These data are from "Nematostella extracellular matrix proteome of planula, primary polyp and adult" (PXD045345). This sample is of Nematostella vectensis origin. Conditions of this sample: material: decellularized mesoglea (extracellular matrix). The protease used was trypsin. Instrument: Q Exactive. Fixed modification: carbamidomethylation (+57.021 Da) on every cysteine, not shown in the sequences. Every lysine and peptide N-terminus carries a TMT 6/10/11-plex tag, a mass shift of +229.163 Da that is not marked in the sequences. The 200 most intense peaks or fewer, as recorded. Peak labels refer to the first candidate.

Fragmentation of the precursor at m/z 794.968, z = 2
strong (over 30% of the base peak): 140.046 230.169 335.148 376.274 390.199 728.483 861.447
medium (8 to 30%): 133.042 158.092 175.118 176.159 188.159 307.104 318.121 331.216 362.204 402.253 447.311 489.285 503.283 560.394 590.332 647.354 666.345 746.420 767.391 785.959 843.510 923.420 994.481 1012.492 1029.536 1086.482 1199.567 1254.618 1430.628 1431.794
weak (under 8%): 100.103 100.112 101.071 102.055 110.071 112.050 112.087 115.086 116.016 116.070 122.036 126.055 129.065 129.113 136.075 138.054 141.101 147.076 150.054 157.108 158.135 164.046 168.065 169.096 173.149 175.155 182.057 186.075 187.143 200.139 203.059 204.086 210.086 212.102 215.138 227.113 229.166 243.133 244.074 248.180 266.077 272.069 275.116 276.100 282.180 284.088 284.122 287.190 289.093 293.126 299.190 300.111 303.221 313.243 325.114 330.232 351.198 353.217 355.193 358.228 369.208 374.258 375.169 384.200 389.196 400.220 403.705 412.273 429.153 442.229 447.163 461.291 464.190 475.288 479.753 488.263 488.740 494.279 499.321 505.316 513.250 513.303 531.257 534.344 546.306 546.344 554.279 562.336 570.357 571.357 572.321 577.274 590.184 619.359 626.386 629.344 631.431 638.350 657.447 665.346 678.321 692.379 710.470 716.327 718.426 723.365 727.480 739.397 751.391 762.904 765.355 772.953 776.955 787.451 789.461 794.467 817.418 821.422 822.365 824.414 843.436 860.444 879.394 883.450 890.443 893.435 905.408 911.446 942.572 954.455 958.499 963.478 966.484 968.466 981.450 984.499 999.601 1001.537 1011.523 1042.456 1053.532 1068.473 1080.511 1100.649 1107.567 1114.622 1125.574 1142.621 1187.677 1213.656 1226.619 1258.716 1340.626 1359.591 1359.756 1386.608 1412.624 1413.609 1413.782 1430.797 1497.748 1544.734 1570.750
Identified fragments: y5 (728.483); intact tag (230.169); b7 (861.447); y1 (376.274); y2 (447.311); b1 (331.216); b2 (402.253); b6 (746.420); b3 (489.285); b5 (647.354); y6 (843.510); y3 (560.394); b9 (1029.536); b4 (590.332); p-H2O++ (785.959); y8 (999.601); b10 (1142.621); a6 (718.426); a2 (374.258); a1 (303.221); y10 (1187.677); y11 (1258.716); b11 (1213.656); a4 (562.336); y9 (1100.649); b7-H2O (843.436); y4 (631.431); b4-H2O (572.321); a3 (461.291); int DPA (284.122); int PAL (282.180); b5-H2O (629.344); a5 (619.359); a10 (1114.622); a9 (1001.537); y7 (942.572); int PALA (353.217); b9-H2O (1011.523); b8 (958.499)
Call: TASTGVDPALAK - 99%
Formula: C64[13C]8H123N15[15N]2O22
Taxon: Nematostella vectensis
Observed mass: 1587.921 Da